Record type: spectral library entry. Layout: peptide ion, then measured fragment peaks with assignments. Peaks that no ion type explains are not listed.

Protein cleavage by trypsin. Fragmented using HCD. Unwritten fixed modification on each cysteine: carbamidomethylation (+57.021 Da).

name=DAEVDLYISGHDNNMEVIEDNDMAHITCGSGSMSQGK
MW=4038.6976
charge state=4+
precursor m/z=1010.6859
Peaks
316.114 = 1.00 b_3
332.197 = 0.12 y_3
415.182 = 0.20 b_4
419.222 = 0.27 y_4
512.195 = 0.13 b_5-H2O
530.206 = 0.19 b_5
550.255 = 0.13 y_5
675.292 = 0.10 y_13^2
710.818 = 0.10 y_14^2
772.337 = 0.11 b_14^2
776.340 = 0.16 y_15^2
788.349 = 0.11 b_7-H2O
806.353 = 0.20 b_7
838.375 = 0.20 y_9
890.877 = 0.22 y_17^2
998.404 = 0.28 y_10
1004.405 = 0.14 y_19-NH3^2
1012.905 = 0.33 y_19^2
1069.445 = 0.35 y_20^2
1099.455 = 0.60 y_11
1118.993 = 0.31 y_21^2
1212.544 = 0.35 y_12
1803.745 = 0.17 b_16
Match confidence: very high

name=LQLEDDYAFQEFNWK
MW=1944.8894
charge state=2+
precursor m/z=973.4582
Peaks
214.154 = 0.15 a_2
225.123 = 0.30 b_2-NH3
242.151 = 1.00 b_2
355.236 = 0.19 b_3
723.353 = 0.20 y_5
851.392 = 0.17 y_6
998.457 = 0.19 y_7
1069.508 = 0.23 y_8
1462.603 = 0.19 y_11
1704.744 = 0.28 y_13
Match confidence: very high

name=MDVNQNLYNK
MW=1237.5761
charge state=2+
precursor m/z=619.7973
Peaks
129.102 = 0.41 y_1-H2O
130.085 = 0.16 y_1-NH3
136.076 = 1.00 imm. Y
147.113 = 0.27 y_1
219.078 = 0.13 a_2
247.075 = 0.42 b_2
261.154 = 0.16 y_2
424.216 = 0.13 y_3
537.305 = 0.09 y_4
651.336 = 0.13 y_5
762.380 = 0.05 y_6-NH3
779.395 = 0.09 y_6
876.410 = 0.09 y_7-NH3
893.449 = 0.21 y_7
992.509 = 0.11 y_8
1107.521 = 0.14 y_9
Match confidence: very high